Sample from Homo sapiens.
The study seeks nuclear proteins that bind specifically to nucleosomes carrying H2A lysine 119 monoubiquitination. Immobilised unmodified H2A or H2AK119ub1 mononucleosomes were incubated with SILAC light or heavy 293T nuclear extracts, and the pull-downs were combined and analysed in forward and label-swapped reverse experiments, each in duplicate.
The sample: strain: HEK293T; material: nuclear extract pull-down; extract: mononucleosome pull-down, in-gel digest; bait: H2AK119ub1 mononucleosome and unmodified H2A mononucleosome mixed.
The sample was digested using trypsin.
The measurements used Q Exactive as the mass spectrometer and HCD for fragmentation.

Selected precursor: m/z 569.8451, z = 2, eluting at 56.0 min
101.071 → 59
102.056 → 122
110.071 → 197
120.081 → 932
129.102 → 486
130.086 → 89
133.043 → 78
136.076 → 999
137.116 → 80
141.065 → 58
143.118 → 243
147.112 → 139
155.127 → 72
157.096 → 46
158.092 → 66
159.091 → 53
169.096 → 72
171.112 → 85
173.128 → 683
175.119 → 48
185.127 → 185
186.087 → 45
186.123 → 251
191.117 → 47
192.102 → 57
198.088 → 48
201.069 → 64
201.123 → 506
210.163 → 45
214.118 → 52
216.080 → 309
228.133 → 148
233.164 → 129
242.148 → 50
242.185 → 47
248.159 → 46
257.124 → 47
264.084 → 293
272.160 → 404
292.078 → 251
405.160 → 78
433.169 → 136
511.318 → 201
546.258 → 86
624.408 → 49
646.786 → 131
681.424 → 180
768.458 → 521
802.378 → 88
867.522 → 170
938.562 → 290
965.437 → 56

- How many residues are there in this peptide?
  Residues: 12.

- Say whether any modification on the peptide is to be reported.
  Yes, specifically a heavy SILAC label on R12.

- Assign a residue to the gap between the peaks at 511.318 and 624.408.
  The spacing comes out at 113.090. That corresponds to leucine or isoleucine (L/I), residue mass 113.084.

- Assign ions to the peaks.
  173.128: a2 | 185.127: y1 | 201.123: b2 | 228.133: int GLG | 242.148: y2 | 272.160: b3 | 511.318: y5 | 624.408: y6 | 681.424: y7 | 768.458: y8 | 867.522: y9 | 938.562: y10

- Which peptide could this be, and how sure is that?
  1) SLAVSGLGVIGR(+10.01), high, 99%